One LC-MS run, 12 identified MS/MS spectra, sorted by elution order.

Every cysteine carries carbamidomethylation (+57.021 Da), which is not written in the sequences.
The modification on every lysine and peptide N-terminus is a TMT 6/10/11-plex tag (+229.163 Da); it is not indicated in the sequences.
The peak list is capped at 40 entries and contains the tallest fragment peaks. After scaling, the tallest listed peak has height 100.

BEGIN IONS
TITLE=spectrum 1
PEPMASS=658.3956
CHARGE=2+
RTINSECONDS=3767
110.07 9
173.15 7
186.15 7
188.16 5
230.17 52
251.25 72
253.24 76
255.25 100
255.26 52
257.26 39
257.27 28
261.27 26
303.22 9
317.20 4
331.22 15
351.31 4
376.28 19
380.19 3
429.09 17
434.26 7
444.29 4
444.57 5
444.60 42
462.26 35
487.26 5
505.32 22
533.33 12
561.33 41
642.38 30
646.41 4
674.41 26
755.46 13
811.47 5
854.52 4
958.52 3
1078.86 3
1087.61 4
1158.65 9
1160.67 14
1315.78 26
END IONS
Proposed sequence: TMVIHEK (almost certain)
Monoisotopic mass: 1314.7735 Da; Intensity explained: 39%; Bonds covered: 6 of 6; Source protein: Superoxide dismutase [Cu-Zn] (A0A3Q2EED7); Measured neutral mass: 1314.777 Da
Explained peaks: H immonium = 110.07, whole tag = 230.17, a1 = 303.22, b1 = 331.22, y1 = 376.28, internal-IHE = 380.19, a2 = 434.26, b2 = 462.26, y2 = 505.32, a3 = 533.33, b3 = 561.33, y3 = 642.38, a4 = 646.41, b4 = 674.41, y4 = 755.46, b5 = 811.47, y5 = 854.52, parent = 1315.78

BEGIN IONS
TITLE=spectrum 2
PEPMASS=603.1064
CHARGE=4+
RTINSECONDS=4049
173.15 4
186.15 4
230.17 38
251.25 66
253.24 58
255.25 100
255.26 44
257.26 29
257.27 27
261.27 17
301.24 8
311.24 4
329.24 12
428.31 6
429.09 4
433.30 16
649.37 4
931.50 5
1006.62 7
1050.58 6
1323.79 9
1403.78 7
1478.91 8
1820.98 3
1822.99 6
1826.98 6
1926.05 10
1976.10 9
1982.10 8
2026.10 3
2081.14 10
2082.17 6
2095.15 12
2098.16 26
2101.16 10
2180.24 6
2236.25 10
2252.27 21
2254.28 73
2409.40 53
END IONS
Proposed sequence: VVTAESDKDKTDGK (highly likely)
Monoisotopic mass: 2408.3934 Da; Intensity explained: 22%; Bonds covered: 6 of 13; Measured neutral mass: 2408.396 Da
Explained peaks: whole tag = 230.17, a1 = 301.24, b1 = 329.24, b2 = 428.31, y2 = 433.30, y4 = 649.37, b7 = 931.50, b9 = 1403.78, y7 = 1478.91, y12 = 1982.10, parent = 2409.40

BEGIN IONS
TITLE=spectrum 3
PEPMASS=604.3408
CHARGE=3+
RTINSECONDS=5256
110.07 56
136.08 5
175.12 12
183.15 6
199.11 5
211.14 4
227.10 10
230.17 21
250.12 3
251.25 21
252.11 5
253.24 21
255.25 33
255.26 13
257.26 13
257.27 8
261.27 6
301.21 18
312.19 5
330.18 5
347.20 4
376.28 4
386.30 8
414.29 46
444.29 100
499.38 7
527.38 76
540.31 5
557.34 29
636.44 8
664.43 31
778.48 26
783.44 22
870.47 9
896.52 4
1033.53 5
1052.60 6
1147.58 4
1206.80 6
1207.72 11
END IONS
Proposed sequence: AILHNYSPEPITAR (almost certain)
Monoisotopic mass: 1809.9940 Da; Intensity explained: 63%; Bonds covered: 10 of 13; Source protein: Complement C3-like (A0A3Q2EAS2); Measured neutral mass: 1810.001 Da
Explained peaks: H immonium = 110.07, Y immonium = 136.08, y1 = 175.12, internal-PI-CO = 183.15, internal-PE-CO = 199.11, internal-PI = 211.14, internal-PE = 227.10, whole tag = 230.17, internal-HN = 252.11, b1 = 301.21, internal-PIT = 312.19, y3-NH3 = 330.18, y3 = 347.20, a2 = 386.30, b2 = 414.29, a3 = 499.38, b3 = 527.38, y5-NH3 = 540.31, y5 = 557.34, a4 = 636.44, b4 = 664.43, b5 = 778.48, y7 = 783.44, y8 = 870.47, y9 = 1033.53, y10 = 1147.58

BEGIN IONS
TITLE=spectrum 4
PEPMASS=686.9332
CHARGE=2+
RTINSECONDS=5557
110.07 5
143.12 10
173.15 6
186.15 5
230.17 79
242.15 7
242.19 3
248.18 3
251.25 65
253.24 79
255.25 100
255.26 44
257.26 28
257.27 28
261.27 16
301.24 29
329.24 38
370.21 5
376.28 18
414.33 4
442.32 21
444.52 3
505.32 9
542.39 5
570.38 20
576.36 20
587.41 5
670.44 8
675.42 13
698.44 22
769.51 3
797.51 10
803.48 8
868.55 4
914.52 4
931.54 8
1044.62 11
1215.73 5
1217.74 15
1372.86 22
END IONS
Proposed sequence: VLQQVAEK (almost certain)
Monoisotopic mass: 1371.8491 Da; Intensity explained: 46%; Bonds covered: 7 of 7; Source protein: Hydroxysteroid (11-beta) dehydrogenase 1-like a (A0A3Q2EB23); Measured neutral mass: 1371.852 Da
Explained peaks: whole tag = 230.17, a1 = 301.24, b1 = 329.24, internal-LQQ = 370.21, y1 = 376.28, a2 = 414.33, b2 = 442.32, y2 = 505.32, a3 = 542.39, b3 = 570.38, y3 = 576.36, a4 = 670.44, y4 = 675.42, b4 = 698.44, a5 = 769.51, b5 = 797.51, y5 = 803.48, b6 = 868.55, y6-NH3 = 914.52, y6 = 931.54, y7 = 1044.62, parent = 1372.86

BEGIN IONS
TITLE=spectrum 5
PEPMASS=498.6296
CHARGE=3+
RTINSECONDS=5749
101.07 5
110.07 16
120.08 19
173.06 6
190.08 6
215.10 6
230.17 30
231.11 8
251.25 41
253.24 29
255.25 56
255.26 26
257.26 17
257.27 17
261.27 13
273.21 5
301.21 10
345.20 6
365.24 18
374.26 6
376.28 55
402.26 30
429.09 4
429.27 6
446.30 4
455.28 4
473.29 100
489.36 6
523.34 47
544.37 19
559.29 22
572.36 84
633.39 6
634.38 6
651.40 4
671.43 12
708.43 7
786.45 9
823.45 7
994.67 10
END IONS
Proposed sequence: ATAVVDGQFK (almost certain)
Monoisotopic mass: 1492.8655 Da; Intensity explained: 61%; Bonds covered: 9 of 9; Source protein: Peroxiredoxin-1 (A0A3Q2E1H5); Measured neutral mass: 1492.867 Da
Explained peaks: Q immonium = 101.07, F immonium = 120.08, internal-DG = 173.06, internal-VD = 215.10, whole tag = 230.17, a1 = 273.21, b1 = 301.21, a2 = 374.26, y1 = 376.28, b2 = 402.26, b3-H2O = 455.28, b3 = 473.29, y2 = 523.34, a4 = 544.37, b4 = 572.36, y3-H2O = 633.39, y3-NH3 = 634.38, y3 = 651.40, b5 = 671.43, y4 = 708.43, b6 = 786.45, y5 = 823.45

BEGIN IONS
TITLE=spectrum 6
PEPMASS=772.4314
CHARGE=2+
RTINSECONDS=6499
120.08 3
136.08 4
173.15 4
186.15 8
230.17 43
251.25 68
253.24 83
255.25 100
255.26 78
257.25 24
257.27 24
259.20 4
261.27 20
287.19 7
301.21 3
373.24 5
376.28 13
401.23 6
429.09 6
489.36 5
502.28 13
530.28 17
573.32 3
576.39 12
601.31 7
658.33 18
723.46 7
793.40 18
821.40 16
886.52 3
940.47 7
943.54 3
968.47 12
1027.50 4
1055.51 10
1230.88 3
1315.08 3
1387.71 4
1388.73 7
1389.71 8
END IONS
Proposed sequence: GNEAGYFSIK (almost certain)
Monoisotopic mass: 1542.8448 Da; Intensity explained: 35%; Bonds covered: 9 of 9; Source protein: Desmoglein-2-like (A0A3Q2D9Y7); Measured neutral mass: 1542.848 Da
Explained peaks: F immonium = 120.08, Y immonium = 136.08, whole tag = 230.17, a1 = 259.20, b1 = 287.19, a2 = 373.24, y1 = 376.28, b2 = 401.23, y2 = 489.36, a3 = 502.28, b3 = 530.28, a4 = 573.32, y3 = 576.39, b4 = 601.31, b5 = 658.33, y4 = 723.46, a6 = 793.40, b6 = 821.40, y5 = 886.52, a7 = 940.47, y6 = 943.54, b7 = 968.47, a8 = 1027.50, b8 = 1055.51

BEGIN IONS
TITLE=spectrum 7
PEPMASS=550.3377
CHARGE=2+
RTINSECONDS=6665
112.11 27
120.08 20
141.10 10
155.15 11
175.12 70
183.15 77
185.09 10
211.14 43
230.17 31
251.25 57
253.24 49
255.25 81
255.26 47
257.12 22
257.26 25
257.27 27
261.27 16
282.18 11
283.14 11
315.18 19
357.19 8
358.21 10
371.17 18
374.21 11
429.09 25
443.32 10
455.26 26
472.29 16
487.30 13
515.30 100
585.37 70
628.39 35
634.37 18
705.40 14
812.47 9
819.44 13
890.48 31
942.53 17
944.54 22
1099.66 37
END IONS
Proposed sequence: GLDIPSIR (highly likely)
Monoisotopic mass: 1098.6600 Da; Intensity explained: 35%; Bonds covered: 4 of 7; Measured neutral mass: 1098.661 Da
Explained peaks: y1 = 175.12, whole tag = 230.17, y3-NH3 = 358.21, y4-NH3 = 455.26, y4 = 472.29, b3 = 515.30, y5 = 585.37, b4 = 628.39, b6 = 812.47, parent = 1099.66

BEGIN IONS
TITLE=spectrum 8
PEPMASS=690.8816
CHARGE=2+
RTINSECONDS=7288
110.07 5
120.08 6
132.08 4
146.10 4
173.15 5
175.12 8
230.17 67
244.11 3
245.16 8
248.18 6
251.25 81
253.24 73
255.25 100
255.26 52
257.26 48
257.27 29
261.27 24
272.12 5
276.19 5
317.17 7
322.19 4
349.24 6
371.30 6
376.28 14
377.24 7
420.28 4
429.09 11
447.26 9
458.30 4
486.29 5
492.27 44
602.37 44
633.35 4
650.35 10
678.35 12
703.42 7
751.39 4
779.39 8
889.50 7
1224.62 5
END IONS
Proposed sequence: FDWTPEK (almost certain)
Monoisotopic mass: 1379.7491 Da; Intensity explained: 31%; Bonds covered: 5 of 6; Source protein: Alpha-mannosidase (A0A3Q2E2J6); Measured neutral mass: 1379.749 Da
Explained peaks: F immonium = 120.08, whole tag = 230.17, a1 = 349.24, y1 = 376.28, b1 = 377.24, b2 = 492.27, y3 = 602.37, a3 = 650.35, b3 = 678.35, y4 = 703.42, a4 = 751.39, b4 = 779.39, y5 = 889.50

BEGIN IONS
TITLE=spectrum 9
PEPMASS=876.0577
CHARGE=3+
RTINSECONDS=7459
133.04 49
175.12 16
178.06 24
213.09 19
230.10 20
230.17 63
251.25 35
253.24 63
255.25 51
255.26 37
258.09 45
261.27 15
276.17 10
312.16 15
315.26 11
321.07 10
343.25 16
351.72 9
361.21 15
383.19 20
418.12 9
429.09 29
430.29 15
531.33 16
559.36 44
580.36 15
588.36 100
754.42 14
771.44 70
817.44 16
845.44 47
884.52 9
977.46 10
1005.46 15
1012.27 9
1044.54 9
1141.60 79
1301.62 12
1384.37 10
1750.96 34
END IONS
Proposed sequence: ISTGPCCCCCPCLPDVAITR (almost certain)
Monoisotopic mass: 2625.1503 Da; Intensity explained: 67%; Bonds covered: 14 of 19; Measured neutral mass: 2625.151 Da
Explained peaks: C(cam) immonium = 133.04, y1 = 175.12, internal-PD = 213.09, internal-PC-CO = 230.10, whole tag = 230.17, internal-PC = 258.09, y2 = 276.17, internal-PDV = 312.16, a1 = 315.26, internal-CC = 321.07, b1 = 343.25, internal-PDVA = 383.19, internal-PCC = 418.12, b2 = 430.29, b3 = 531.33, y5 = 559.36, b4 = 588.36, y7 = 771.44, a6 = 817.44, b6 = 845.44, y8 = 884.52, b7 = 1005.46, y9 = 1044.54, y10 = 1141.60, y11 = 1301.62

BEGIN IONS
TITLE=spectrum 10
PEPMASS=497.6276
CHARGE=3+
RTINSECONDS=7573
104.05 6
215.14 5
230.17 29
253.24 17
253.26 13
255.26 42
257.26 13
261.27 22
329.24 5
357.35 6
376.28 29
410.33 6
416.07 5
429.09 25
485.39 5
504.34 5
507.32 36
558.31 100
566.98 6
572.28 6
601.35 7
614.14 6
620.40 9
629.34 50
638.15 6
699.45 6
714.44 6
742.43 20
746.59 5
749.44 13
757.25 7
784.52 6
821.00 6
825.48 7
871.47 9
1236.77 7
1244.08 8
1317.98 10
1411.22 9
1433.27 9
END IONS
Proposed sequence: VNDAIELMK (almost certain)
Monoisotopic mass: 1489.8580 Da; Intensity explained: 54%; Bonds covered: 7 of 8; Measured neutral mass: 1489.861 Da
Explained peaks: M immonium = 104.05, whole tag = 230.17, b1 = 329.24, y1 = 376.28, y2 = 507.32, b3 = 558.31, a4 = 601.35, y3 = 620.40, b4 = 629.34, a5 = 714.44, b5 = 742.43, y4 = 749.44, b6 = 871.47

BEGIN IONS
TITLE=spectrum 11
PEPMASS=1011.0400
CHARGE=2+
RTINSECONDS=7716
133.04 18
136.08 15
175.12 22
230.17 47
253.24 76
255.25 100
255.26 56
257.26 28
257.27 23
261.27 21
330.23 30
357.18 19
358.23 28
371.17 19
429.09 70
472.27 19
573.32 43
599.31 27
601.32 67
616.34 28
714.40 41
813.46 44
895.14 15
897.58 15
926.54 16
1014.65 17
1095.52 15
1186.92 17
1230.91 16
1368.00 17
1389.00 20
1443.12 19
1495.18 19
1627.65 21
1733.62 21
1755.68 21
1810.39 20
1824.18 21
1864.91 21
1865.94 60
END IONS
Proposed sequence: QNEIVIVGYCPLGSSR (almost certain)
Monoisotopic mass: 2020.0615 Da; Intensity explained: 41%; Bonds covered: 8 of 15; Source protein: Aldo-keto reductase family 1 member D1 (A0A3Q2CE82); Measured neutral mass: 2020.065 Da
Explained peaks: C(cam) immonium = 133.04, Y immonium = 136.08, y1 = 175.12, whole tag = 230.17, a1 = 330.23, internal-NEI = 357.18, b1 = 358.23, internal-CPL = 371.17, b2 = 472.27, a3 = 573.32, y6-NH3 = 599.31, b3 = 601.32, y6 = 616.34, b4 = 714.40, b5 = 813.46, b6 = 926.54, y10 = 1095.52

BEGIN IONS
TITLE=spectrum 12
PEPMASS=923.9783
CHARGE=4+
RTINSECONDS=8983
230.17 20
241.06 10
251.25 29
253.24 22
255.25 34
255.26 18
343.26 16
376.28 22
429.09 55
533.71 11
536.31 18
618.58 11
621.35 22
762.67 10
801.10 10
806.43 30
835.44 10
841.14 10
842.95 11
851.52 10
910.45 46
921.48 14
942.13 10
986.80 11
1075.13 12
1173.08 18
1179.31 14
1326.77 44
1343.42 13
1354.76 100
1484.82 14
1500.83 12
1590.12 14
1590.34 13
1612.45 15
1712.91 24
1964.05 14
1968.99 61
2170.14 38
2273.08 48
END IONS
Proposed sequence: ISDVARPICIPCTQETSDALNLVGESTCK (highly likely)
Monoisotopic mass: 3691.8625 Da; Intensity explained: 43%; Bonds covered: 9 of 28; Source protein: C3/C5 convertase (A0A3Q2CA44); Measured neutral mass: 3691.884 Da
Explained peaks: whole tag = 230.17, b1 = 343.26, y1 = 376.28, y2 = 536.31, b9 2+ = 621.35, b12 2+ = 806.43, y6 = 910.45, a10 = 1326.77, b10 = 1354.76, b13 = 1712.91, b18 = 2273.08

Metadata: This sample is of Cyprinodon variegatus origin. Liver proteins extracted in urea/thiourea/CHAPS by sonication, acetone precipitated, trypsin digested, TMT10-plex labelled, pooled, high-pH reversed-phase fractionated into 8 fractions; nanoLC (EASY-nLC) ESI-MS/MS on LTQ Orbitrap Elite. Sample conditions: run type: fraction series; material: liver; sex: male; TMT mix: 5 ethinyl estradiol 100 ng/L pools and 5 solvent control (DMSO) pools; time: 7 days exposure. The proteins underwent trypsin digestion. MS instrument: LTQ Orbitrap Elite.